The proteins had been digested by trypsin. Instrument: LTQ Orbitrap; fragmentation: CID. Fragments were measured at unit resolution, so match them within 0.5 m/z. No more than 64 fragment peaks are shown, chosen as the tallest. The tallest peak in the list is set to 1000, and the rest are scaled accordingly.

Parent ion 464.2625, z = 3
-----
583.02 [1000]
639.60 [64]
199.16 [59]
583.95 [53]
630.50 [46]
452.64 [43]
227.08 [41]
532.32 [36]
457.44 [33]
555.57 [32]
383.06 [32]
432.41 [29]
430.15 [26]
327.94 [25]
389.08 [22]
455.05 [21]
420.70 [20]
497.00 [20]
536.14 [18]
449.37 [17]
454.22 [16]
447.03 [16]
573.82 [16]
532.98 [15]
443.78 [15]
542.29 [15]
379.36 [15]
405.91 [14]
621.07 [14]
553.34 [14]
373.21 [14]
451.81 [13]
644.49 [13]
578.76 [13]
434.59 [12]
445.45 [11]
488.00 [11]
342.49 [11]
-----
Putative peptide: IITAETKAEMKR, very high
Modified residues: none; Chemical formula: C59H107N17O19S; Theoretical neutral mass: 1389.7650 Da; Precursor mass error: +0.5 ppm; Backbone bonds with an ion: 4 of 11; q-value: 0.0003; Observed mass: 1389.766 Da
Fragment assignments: 199.16 [a2], 227.08 [b2], 432.41 [y7^2], 532.32 [y9^2], 583.02 [y10^2], 639.60 [y11^2]